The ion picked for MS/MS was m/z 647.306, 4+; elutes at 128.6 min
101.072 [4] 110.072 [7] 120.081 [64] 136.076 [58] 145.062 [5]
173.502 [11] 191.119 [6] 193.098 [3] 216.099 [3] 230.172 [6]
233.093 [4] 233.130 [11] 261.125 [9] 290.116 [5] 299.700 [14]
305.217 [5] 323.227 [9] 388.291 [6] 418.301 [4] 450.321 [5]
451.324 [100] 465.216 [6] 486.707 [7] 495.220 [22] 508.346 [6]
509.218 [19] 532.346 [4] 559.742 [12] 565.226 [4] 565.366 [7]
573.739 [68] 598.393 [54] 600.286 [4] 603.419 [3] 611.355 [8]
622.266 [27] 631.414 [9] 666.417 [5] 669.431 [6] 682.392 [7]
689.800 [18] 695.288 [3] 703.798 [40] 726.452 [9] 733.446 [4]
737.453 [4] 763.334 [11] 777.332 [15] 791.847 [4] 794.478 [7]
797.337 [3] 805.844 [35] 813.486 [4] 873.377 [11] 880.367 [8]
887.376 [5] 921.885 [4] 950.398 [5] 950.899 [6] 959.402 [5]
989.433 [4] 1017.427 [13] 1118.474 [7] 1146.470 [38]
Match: (+304.21)-C(+57.02)AC(+57.02)SN(-17.03)HEPYFGYSGAFK(+304.21)
Probability correct: 0.70
Precursor neutral mass: 2585.195 Da
Assignments: {"451.324": "y1", "598.393": "y2", "299.700": "y2^2", "669.431": "y3", "726.452": "y4", "813.486": "y5", "880.367": "b5", "1017.427": "b6", "509.218": "b6^2", "1146.470": "b7", "573.739": "b7^2", "622.266": "b8^2", "703.798": "b9^2", "777.332": "b10^2", "805.844": "b11^2", "887.376": "b12^2", "959.402": "b14^2", "565.226": "b7-NH3^2", "695.288": "b9-NH3^2", "797.337": "b11-NH3^2", "921.885": "b13-H2O^2", "950.398": "b14-H2O^2", "950.899": "b14-NH3^2", "989.433": "a6", "1118.474": "a7", "145.062": "internal-SG", "216.099": "internal-SGA", "233.130": "internal-PY-CO", "261.125": "internal-PY", "465.216": "internal-PYFG", "110.072": "imm(H)", "120.081": "imm(F)", "136.076": "imm(Y)", "305.217": "tag ion"}

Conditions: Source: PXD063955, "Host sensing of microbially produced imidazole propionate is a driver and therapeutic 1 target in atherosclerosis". The sample derives from Mus musculus. Digestion was done with trypsin. Run on Orbitrap Fusion, fragmented with HCD.